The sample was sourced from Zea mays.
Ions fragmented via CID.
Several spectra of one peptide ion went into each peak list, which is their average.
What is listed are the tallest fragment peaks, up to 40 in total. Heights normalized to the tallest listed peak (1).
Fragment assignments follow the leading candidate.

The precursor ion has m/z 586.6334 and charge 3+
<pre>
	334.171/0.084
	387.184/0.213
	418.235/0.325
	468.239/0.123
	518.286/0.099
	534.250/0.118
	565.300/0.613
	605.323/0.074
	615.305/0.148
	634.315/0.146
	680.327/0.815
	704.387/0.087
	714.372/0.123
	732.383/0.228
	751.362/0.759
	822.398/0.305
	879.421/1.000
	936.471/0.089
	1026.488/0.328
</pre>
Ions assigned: 418.235 y4, 565.300 y5 +F, 680.327 y6 +D, 751.362 y7 +A, 822.398 y8 +A, 879.421 y9 +G, 1026.488 y10 +F, 334.171 b3 +VFS, 518.286 b5 +LA, 732.383 b7 +DV, 936.471 b9 +FG, 615.305 b6-18, 714.372 b7-18, 704.387 a7, 387.184 internal SLAD
Proposed sequence: VFSLADVFGAADFSGVR (prob. 0.99)
Elemental formula: C81H120N20O24
Matched intensity: 92%
Backbone bonds with an ion: 9 of 16